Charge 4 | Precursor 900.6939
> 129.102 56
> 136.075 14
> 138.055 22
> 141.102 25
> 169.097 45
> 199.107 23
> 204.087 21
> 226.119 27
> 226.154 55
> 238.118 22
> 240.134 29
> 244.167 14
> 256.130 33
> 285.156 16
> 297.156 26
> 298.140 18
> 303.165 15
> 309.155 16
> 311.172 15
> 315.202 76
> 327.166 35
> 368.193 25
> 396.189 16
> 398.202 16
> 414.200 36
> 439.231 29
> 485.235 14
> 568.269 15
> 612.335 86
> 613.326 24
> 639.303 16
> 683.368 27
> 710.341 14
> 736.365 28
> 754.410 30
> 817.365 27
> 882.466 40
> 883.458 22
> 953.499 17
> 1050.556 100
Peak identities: 315.20 (y3) | 612.34 (y6) | 683.37 (y7) | 754.41 (y8) | 882.47 (y10) | 953.50 (y11) | 1050.56 (y12) | 817.37 (b8) | 256.13 (b3-NH3) | 485.24 (b5-NH3) | 226.12 (int(PAG)) | 240.13 (int(APA)) | 285.16 (int(ANV)) | 297.16 (int(QPA)) | 298.14 (int(PAE)) | 311.17 (int(APAA)) | 327.17 (int(APSA)) | 368.19 (int(PAAAG)) | 414.20 (int(PTSQ)) | 439.23 (int(PAAAGA))
ID: SGKQTEDAPAAAGAEAANVAPSAAPTSQPAGAAAPAEPKA - toss-up
Neutral mass: 3598.746 Da

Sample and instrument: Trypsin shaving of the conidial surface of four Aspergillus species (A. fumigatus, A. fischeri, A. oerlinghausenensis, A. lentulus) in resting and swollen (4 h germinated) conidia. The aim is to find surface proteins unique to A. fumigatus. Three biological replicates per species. Experimental condition: material: conidial surface peptides (trypsin shaving); medium: potato dextrose agar. The enzyme used for digestion was trypsin. The measurements were made on Q Exactive HF.